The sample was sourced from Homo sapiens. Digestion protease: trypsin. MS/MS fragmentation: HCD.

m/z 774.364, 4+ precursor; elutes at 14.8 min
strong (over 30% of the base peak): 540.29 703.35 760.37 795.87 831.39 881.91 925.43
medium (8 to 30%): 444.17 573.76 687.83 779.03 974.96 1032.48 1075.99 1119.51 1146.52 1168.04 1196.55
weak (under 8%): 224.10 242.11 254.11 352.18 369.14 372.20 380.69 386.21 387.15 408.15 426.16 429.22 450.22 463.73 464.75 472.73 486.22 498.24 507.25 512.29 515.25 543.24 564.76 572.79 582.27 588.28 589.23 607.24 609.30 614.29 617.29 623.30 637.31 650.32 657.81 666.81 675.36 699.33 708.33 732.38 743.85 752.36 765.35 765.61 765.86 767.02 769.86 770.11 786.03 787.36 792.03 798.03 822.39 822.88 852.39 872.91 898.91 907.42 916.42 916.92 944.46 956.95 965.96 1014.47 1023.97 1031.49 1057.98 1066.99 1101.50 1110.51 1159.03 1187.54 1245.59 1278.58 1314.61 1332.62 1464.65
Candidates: {"RTGGPAYGPSSDVSTASETESEKREEPNR": "near certain"}
Calculated monoisotopic mass: 3093.4235 Da; Backbone bonds with an ion: 19 of 28; Source protein: RNA-binding protein FXR2 (FXR2, P51116); Observed mass: 3093.427 Da
Peak annotations: 386.21: y3, 515.25: y4, 464.75: y7 2+, 572.79: y9 2+, 637.31: y10 2+, 687.83: y11 2+, 752.36: y12 2+, 795.87: y13 2+, 831.39: y14 2+, 881.91: y15 2+, 588.28: y15 3+, 925.43: y16 2+, 617.29: y16 3+, 974.96: y17 2+, 650.32: y17 3+, 1032.48: y18 2+, 1075.99: y19 2+, 1119.51: y20 2+, 1168.04: y21 2+, 779.03: y21 3+, 1196.55: y22 2+, 798.03: y22 3+, 852.39: y23 3+, 372.20: b4, 540.29: b6, 703.35: b7, 352.18: b7 2+, 760.37: b8, 380.69: b8 2+, 429.22: b9 2+, 944.46: b10, 472.73: b10 2+, 1031.49: b11, 1146.52: b12, 573.76: b12 2+, 1245.59: b13, 623.30: b13 2+, 1332.62: b14, 666.81: b14 2+, 822.39: y14-H2O 2+, 822.88: y14-NH3 2+, 872.91: y15-H2O 2+, 916.42: y16-H2O 2+, 916.92: y16-NH3 2+, 965.96: y17-H2O 2+, 1023.97: y18-NH3 2+, 1066.99: y19-H2O 2+, 1110.51: y20-H2O 2+, 1159.03: y21-H2O 2+, 1187.54: y22-H2O 2+, 463.73: b10-H2O 2+, 1014.47: b11-NH3, 507.25: b11-H2O 2+, 564.76: b12-H2O 2+, 614.29: b13-H2O 2+, 1314.61: b14-H2O, 657.81: b14-H2O 2+, 708.33: b15-H2O 2+, 743.85: b16-H2O 2+, 787.36: b17-H2O 2+, 512.29: a6, 675.36: a7, 732.38: a8, 769.86: precursor-H2O 4+, 770.11: precursor-NH3 4+, 224.10: int. GPS-H2O, 242.11: int. GPS, 387.15: int. PSSD, 486.22: int. PSSDV